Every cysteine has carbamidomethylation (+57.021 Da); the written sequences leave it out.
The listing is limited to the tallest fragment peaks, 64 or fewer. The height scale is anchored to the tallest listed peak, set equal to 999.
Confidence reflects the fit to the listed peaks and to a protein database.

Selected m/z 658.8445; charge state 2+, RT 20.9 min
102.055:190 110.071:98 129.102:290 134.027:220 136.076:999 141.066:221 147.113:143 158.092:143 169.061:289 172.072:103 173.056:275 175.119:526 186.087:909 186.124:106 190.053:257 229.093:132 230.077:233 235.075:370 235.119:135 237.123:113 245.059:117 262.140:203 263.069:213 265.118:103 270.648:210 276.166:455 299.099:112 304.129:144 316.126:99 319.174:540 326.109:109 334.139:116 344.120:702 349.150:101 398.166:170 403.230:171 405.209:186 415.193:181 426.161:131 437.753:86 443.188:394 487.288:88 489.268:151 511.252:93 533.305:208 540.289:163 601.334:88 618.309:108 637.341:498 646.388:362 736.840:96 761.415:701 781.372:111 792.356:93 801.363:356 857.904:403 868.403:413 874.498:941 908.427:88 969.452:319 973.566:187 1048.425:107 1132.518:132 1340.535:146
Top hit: DGGNVIDLKETR (confidence 99%)
Modifications: none
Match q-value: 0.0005
Protein's organism: Acetivibrio thermocellus
Precursor neutral mass: 1315.674 Da
Matched peaks:
102.055 190 imm E
110.071 98 unknown
129.102 290 unknown
134.027 220 unknown
136.076 999 unknown
141.066 221 unknown
147.113 143 unknown
158.092 143 y1-NH3
169.061 289 unknown
172.072 103 unknown
173.056 275 b2
175.119 526 y1
186.087 909 unknown
186.124 106 unknown
190.053 257 unknown
229.093 132 internal-GGN
230.077 233 b3
235.075 370 unknown
235.119 135 unknown
237.123 113 unknown
245.059 117 unknown
262.140 203 unknown
263.069 213 unknown
265.118 103 unknown
270.648 210 unknown
276.166 455 y2
299.099 112 unknown
304.129 144 unknown
316.126 99 a4
319.174 540 unknown
326.109 109 b4-H2O
334.139 116 unknown
344.120 702 b4
349.150 101 unknown
398.166 170 unknown
403.230 171 unknown
405.209 186 y3
415.193 181 a5
426.161 131 b5-NH3
437.753 86 y7^2+
443.188 394 b5
487.288 88 y8^2+
489.268 151 unknown
511.252 93 unknown
533.305 208 y4
540.289 163 unknown
601.334 88 y11^2+
618.309 108 unknown
637.341 498 unknown
646.388 362 y5
736.840 96 unknown
761.415 701 y6
781.372 111 unknown
792.356 93 unknown
801.363 356 unknown
857.904 403 unknown
868.403 413 unknown
874.498 941 y7
908.427 88 unknown
969.452 319 unknown
973.566 187 y8
1048.425 107 unknown
1132.518 132 unknown
1340.535 146 unknown
Probably co-isolated: ANYTSYENIDK, charge 2, m/z 659.30; its peaks: 147.11 [y1] | 186.09 [b2] | 262.14 [y2] | 349.15 [b3] | 489.27 [y4] | 618.31 [y5] | 781.37 [y6] | 868.40 [y7] | 969.45 [y8] | 1132.52 [y9]

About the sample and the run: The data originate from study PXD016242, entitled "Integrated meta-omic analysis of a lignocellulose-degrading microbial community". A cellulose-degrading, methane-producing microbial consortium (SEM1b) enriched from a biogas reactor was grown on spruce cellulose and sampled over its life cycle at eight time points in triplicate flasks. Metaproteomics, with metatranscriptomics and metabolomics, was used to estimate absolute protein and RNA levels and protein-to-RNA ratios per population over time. For digestion, trypsin was used. MS2 spectra: HCD, acquired on Q Exactive.